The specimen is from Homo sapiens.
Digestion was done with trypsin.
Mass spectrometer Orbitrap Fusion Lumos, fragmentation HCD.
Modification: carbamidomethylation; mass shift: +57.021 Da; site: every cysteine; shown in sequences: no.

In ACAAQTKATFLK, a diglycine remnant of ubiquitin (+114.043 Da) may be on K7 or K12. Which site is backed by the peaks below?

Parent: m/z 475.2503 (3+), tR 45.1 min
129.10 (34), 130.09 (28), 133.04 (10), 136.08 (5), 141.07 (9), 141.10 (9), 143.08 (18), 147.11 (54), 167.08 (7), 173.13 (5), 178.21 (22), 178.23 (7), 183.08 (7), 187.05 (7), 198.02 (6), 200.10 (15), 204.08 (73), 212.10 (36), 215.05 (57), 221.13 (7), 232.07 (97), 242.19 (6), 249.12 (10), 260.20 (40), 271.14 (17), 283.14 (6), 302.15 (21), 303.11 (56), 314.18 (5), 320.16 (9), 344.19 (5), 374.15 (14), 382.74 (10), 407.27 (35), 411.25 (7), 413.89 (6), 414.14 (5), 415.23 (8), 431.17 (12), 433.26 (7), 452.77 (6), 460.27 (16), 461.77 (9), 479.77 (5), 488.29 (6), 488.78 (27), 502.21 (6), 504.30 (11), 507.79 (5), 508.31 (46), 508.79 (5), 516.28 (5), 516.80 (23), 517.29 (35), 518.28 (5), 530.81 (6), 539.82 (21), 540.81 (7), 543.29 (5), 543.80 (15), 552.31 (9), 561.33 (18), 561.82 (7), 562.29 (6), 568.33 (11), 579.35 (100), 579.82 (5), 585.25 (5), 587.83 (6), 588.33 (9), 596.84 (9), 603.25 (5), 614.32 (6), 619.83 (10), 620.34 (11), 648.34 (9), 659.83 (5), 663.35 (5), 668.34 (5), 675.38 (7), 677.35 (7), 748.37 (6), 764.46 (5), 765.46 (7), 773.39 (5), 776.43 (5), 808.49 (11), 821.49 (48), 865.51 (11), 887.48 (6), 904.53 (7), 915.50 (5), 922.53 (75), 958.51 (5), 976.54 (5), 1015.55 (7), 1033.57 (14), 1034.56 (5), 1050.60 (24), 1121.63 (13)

Answer: K7 (ACAAQTK[GG]ATFLK). The assignment to K7 agrees with y1 at 147.11, y4 at 508.31 and y5 at 579.35, while the assignment to K12 does not.

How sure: 99%
Fragment annotation: 129.10: y1-H2O, 130.09: y1-NH3, 133.04: Imm-C(cam), 143.08: int AA, 147.11: y1, 200.10: int AQ, 204.08: a2, 221.13: int TF-CO, 232.07: b2, 242.19: y2-H2O, 249.12: int TF, 260.20: y2, 271.14: int AAQ, 302.15: int ATF-H2O, 303.11: b3, 314.18: int K[GG]A, 320.16: int ATF, 344.19: int TK[GG], 374.15: b4, 407.27: y3, 411.25: y6++, 415.23: int TK[GG]A, 431.17: int CAAQ, 452.77: y7-H2O++, 461.77: y7++, 502.21: b5, 508.31: y4, 516.80: y8-H2O++, 517.29: y8-NH3++, 543.29: int AQTK[GG], 552.31: y9-H2O++, 579.35: y5, 585.25: b6-H2O, 587.83: y10-H2O++, 588.33: y10-NH3++, 596.84: y10++, 603.25: b6, 668.34: y11-NH3++, 821.49: y6, 904.53: y7-H2O, 922.53: y7, 1033.57: y8-NH3, 1050.60: y8, 1121.63: y9